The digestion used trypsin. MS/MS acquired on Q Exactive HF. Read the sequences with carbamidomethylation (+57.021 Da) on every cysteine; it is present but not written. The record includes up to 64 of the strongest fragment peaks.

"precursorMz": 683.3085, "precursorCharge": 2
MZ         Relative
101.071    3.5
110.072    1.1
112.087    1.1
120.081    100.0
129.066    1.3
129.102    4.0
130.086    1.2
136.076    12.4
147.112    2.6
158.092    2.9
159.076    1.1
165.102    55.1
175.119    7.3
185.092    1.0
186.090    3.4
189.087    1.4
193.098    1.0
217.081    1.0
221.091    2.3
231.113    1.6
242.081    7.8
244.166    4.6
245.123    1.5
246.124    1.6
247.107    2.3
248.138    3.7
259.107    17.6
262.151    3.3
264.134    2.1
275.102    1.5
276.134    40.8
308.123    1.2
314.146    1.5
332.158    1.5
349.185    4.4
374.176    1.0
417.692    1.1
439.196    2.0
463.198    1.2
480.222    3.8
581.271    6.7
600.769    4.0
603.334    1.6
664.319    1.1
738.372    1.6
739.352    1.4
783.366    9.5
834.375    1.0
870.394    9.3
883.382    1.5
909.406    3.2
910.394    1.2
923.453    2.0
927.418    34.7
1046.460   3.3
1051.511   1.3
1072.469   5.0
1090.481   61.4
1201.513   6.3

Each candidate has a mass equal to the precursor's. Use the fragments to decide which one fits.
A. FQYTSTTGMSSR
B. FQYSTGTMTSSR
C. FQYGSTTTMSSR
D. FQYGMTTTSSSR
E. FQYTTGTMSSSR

Candidate C. In terms of matched b and y ions, the counts are 9 for A, 9 for B, 11 for C, 9 for D and 7 for E.

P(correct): 99%
Peak assignments: imm. F at 120.081 | y10 at 1090.481 | b2 at 276.134 | y9 at 927.418 | b2-NH3 at 259.107 | imm. Y at 136.076 | y7 at 783.366 | y8 at 870.394 | y1 at 175.119 | y5 at 581.271 | y11-NH3 at 1201.513 | y10-H2O at 1072.469 | y3 at 349.185 | y11-H2O^2+ at 600.769 | y4 at 480.222 | a2 at 248.138 | imm. Q at 101.071 | y2 at 262.151 | y9-H2O at 909.406 | y1-NH3 at 158.092 | internal-YG at 221.091 | b3 at 439.196 | y2-NH3 at 245.123 | y3-NH3 at 332.158 | internal-ST at 189.087 | y4-NH3 at 463.198 | internal-YGS at 308.123 | y9-NH3 at 910.394 | imm. R-NH3 at 112.087 | internal-YG-CO at 193.098